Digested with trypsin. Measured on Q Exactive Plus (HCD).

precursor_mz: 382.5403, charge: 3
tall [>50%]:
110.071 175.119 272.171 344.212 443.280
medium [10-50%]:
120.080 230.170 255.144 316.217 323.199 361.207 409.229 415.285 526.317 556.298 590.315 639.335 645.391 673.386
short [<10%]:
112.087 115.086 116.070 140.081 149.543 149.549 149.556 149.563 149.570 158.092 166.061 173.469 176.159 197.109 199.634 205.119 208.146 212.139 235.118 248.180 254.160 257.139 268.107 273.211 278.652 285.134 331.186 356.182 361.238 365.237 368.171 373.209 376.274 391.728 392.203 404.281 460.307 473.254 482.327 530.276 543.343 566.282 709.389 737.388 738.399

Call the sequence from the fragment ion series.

The precursor at m/z 382.5403, charge 3+, has a neutral mass of 1144.599 Da.

y-ion series, C-terminus onward, starting at 19.018 (water plus a proton):
y1 175.119: +156.101 = R
y2 272.171: +97.052 = P
y3 409.229: +137.058 = H
y4 556.298: +147.069 = F
Interval from the last y ion to the full peptide (MH+): 589.31 = an unread stretch

The b ladder begins at 1.007 (a proton) and is read from the N-terminus:
b1 344.212: +343.205 = N with the terminal +229.16
b2 443.280: +99.068 = V
b3 590.315: +147.035 = M(+15.99)
b4 737.388: +147.073 = F
Beyond the last b ion, up to the whole peptide (MH+, less water): 390.21 = an unread stretch

Matched peptide: (tmt)-NVM(ox)FHPR. Calculated mass: 1144.601 Da.

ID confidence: 0.99
Assigned peaks:
  110.071 immonium H
  112.087 immonium R-NH3
  120.080 immonium F
  158.092 y1-NH3
  175.119 y1
  205.119 y3++
  230.170 whole tag
  235.118 int HP
  254.160 y2-H2O
  255.144 y2-NH3
  257.139 int FH-CO
  272.171 y2
  278.652 y4++
  285.134 int FH
  316.217 a1
  344.212 b1
  361.207 prec-CH4SO+++
  392.203 y3-NH3
  409.229 y3
  415.285 a2
  443.280 b2
  526.317 b3-CH4SO
  556.298 y4
  590.315 b3
  639.335 y5-CH4SO
  673.386 b4-CH4SO
  709.389 a4
  737.388 b4
  738.399 y6-CH4SO